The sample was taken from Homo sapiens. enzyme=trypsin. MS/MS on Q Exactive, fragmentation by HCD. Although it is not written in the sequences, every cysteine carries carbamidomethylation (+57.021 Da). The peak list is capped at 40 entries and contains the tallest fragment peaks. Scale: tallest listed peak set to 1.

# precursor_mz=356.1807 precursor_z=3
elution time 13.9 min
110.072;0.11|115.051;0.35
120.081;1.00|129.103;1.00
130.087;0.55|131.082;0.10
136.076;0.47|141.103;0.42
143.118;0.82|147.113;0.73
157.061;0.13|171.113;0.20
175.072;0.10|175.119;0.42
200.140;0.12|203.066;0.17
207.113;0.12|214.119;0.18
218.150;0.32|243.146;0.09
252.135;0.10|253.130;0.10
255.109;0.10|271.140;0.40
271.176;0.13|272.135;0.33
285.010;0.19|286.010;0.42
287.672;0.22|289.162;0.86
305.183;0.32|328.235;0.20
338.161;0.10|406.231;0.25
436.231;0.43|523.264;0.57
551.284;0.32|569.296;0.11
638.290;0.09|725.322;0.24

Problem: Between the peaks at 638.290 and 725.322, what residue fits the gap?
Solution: The step is 87.032; serine (S) has residue mass 87.032 and matches it.

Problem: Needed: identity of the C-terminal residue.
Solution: That is arginine (R).

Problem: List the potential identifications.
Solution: VK(gg)SDSFNR
Confidence: very strong

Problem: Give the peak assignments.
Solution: 175.119 y1, 289.162 y2, 436.231 y3, 523.264 y4, 638.290 y5, 725.322 y6, 272.135 y2-NH3, 253.130 y4-H2O++, 120.081 imm F

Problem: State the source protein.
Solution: Serine/threonine-protein phosphatase 2A regulatory subunit B'' subunit alpha (PPP2R3A, Q06190), residues 146 to 153.

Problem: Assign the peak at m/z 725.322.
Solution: Ion y6 is the peak at m/z 725.322: the last 6 residues (SDSFNR), charge 1+.